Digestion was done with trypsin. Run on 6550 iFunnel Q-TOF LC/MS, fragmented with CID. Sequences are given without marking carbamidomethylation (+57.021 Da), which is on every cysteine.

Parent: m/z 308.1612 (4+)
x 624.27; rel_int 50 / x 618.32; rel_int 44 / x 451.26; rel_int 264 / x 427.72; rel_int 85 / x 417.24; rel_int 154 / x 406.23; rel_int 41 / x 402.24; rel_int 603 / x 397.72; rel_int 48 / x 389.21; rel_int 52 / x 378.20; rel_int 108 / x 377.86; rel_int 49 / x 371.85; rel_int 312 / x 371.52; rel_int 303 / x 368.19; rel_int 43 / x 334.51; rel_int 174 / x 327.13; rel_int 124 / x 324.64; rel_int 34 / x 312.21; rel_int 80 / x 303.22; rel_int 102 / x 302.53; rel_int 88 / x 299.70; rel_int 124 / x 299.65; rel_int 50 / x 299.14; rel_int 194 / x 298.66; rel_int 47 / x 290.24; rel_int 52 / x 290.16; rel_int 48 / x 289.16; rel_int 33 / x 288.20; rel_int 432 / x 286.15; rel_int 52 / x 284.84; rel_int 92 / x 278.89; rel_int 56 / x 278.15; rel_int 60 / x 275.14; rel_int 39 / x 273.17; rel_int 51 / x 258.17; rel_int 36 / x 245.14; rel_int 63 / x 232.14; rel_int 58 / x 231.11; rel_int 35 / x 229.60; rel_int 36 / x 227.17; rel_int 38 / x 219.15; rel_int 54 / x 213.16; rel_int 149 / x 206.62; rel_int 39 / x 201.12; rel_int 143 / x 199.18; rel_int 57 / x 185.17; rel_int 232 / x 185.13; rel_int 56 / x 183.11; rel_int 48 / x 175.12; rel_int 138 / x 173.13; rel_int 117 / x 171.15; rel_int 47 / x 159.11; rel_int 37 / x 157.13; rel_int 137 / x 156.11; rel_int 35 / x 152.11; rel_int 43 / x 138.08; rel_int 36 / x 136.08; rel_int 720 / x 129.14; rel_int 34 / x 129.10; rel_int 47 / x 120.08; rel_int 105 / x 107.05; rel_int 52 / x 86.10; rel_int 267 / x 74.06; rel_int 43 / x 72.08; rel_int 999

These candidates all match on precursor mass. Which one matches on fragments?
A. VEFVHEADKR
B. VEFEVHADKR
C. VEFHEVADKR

The answer is A. b and y ions that find a matching peak: 7 for A, 5 for B and 5 for C.

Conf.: 99%
Labelled peaks:
* 175.12 = y(1)
* 303.22 = y(2)
* 245.14 = y(4)++
* 618.32 = y(5)
* 378.20 = y(6)++
* 427.72 = y(7)++
* 334.51 = y(8)+++
* 201.12 = a(2)
* 72.08 = imm V
* 120.08 = imm F